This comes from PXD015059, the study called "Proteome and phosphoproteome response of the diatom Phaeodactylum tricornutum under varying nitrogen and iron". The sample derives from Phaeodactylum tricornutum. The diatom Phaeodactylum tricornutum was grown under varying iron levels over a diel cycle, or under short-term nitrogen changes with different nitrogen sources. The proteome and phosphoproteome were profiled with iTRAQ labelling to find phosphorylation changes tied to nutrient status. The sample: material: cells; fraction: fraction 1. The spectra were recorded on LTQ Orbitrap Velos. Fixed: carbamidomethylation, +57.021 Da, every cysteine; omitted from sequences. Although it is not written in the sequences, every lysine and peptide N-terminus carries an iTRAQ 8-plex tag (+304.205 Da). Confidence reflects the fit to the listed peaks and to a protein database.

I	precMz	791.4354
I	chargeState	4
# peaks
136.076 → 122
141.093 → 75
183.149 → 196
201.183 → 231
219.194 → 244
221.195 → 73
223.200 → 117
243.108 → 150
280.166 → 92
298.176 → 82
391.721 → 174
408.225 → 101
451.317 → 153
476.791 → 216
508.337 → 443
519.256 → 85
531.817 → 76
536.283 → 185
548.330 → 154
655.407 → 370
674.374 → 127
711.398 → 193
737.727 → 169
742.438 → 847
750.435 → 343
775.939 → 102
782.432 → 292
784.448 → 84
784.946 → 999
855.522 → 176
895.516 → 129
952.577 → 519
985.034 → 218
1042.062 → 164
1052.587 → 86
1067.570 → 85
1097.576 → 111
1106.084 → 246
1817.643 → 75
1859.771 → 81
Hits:
  GSVYALGDKCPP[Oxidation]VNQPLSFGK (50%)
  GSVYALGDKCP[Oxidation]PVNQPLSFGK (50%)
Same sequence; the site is what is uncertain.
Measured neutral mass: 3161.712 Da
Assignments for the first candidate: 742.438 [y4], 508.337 [y2], 655.407 [y3], 750.435 [b9++], 782.432 [b5], 1106.084 [b15++], 985.034 [b13++], 476.791 [y6++], 711.398 [b4], 855.522 [y5], 1042.062 [b14++], 548.330 [b3], 451.317 [y1], 243.108 [int(NQ)], 895.516 [b6], 136.076 [immonium Y], 1097.576 [b15-NH3++], 280.166 [int(PLS-H2O)], 1067.570 [b8], 298.176 [int(PLS)], 531.817 [y7-H2O++]